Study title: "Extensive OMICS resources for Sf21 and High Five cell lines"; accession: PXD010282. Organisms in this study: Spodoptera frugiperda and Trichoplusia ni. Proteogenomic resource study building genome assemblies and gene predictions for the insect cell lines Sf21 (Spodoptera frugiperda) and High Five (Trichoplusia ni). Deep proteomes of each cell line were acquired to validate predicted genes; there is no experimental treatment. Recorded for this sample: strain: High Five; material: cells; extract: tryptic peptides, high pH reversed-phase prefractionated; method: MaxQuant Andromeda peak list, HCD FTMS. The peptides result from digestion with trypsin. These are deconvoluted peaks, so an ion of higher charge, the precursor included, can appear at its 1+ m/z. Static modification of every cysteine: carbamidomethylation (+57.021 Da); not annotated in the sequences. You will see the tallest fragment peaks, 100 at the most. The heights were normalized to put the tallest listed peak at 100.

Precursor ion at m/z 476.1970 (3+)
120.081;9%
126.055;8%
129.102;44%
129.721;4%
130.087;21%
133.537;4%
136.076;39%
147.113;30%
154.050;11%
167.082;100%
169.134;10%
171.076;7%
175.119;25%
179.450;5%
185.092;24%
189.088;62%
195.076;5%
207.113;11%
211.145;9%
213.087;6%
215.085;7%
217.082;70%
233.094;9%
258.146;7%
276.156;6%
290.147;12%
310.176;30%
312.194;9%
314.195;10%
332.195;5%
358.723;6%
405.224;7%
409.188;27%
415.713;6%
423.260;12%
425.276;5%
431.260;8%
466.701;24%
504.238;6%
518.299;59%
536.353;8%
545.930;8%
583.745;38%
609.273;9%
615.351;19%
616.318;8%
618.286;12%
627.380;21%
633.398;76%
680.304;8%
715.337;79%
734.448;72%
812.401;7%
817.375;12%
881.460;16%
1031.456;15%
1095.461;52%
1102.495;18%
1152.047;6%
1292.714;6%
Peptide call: EMAYDHAWM(+15.99)EK [99%]
Modifications: oxidation on M9; Mass error: -0.1 ppm; Intensity explained: 29%; Bond coverage: 8 of 10; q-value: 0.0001; Order not fixed by the main ion series: E1-M2, W8-M9
Identified fragments: 129.10 -> y1-H2O, 130.09 -> y1-NH3, 136.08 -> immonium Y, 147.11 -> y1, 233.09 -> a2, 258.15 -> y2-H2O, 276.16 -> y2, 409.19 -> y6^2, 466.70 -> y7^2, 583.75 -> y9^2, 609.27 -> y4, 680.30 -> y5, 817.38 -> y6, 1031.46 -> y8-CH4SO, 1095.46 -> y8, 1102.50 -> y9-CH4SO